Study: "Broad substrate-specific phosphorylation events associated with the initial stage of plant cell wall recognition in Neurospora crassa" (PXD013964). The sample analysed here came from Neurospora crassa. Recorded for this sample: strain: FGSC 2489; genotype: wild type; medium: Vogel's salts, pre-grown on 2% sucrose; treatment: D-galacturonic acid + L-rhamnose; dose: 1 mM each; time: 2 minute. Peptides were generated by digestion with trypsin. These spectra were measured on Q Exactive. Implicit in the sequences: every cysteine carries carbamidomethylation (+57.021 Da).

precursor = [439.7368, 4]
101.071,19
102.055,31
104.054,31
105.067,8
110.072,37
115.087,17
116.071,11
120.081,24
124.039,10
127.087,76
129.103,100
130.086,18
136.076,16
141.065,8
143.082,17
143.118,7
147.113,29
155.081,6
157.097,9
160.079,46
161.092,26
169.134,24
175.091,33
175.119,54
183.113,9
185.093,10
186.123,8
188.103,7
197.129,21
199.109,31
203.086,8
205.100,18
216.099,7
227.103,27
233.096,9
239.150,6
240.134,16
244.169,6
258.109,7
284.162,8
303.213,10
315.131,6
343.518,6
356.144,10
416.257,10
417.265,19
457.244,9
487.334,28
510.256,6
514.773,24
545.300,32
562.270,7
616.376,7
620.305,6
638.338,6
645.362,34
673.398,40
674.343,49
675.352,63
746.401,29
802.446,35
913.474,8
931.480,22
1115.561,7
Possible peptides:
* TSQKPVSPEEGEALRK [0.99]
Modifications: none
Formula: C74H126N22O27
Share of listed intensity explained: 35%
Bonds covered: 9 of 15
Taxon: Neurospora crassa
Observed mass: 1754.918 Da
Ion assignments: 147.113 = y1 +K, 303.213 = y2 +R, 487.334 = y4 +AL, 244.169 = y4++, 616.376 = y5 +E, 673.398 = y6 +G, 802.446 = y7 +E, 931.480 = y8 +E, 514.773 = y9++ +P, 343.518 = y9+++, 1115.561 = y10 +S, 129.103 = y1-H2O, 130.086 = y1-NH3, 913.474 = y8-H2O, 457.244 = y8-H2O++, 562.270 = b11-NH3++, 161.092 = a2, 258.109 = internal GEA, 284.162 = internal PVS, 356.144 = internal PEE, 510.256 = internal PVSPE, 101.071 = Q immonium, 102.055 = E immonium